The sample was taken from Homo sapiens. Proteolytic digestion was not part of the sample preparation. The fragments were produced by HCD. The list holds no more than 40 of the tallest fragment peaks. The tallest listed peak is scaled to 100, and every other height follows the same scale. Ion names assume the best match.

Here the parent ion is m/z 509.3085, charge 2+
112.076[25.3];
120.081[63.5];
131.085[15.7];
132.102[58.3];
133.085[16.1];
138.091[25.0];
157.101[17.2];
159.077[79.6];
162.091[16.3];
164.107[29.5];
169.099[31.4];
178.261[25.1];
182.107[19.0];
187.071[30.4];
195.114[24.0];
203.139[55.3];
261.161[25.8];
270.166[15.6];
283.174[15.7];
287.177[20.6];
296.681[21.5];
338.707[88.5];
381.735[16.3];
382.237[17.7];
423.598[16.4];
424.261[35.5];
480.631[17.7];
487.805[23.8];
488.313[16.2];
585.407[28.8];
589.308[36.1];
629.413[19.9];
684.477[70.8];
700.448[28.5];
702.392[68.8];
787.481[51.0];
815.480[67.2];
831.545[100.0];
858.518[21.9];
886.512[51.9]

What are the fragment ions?
831.545 [y7]; 159.077 [a2]; 684.477 [y6]; 702.392 [b6]; 815.480 [b7]; 120.081 [imm(F)]; 132.102 [y1]; 203.139 [y2]; 886.512 [b8]; 787.481 [a7]; 589.308 [b5]; 187.071 [b2]; 585.407 [y5]; 858.518 [a8]

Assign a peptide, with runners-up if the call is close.
DAFVRLIAL
Estimated confidence: 99%

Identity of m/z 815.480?
m/z 815.480, ion b7, the first 7 residues (DAFVRLI), charge 1+.

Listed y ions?
y1, y2, y5, y6 and y7.

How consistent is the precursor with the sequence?
Calculated m/z: 509.3082; error: +0.6 ppm.

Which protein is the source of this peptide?
CCR4-NOT transcription complex subunit 1 (CNOT1, A5YKK6), residues 1937 to 1945.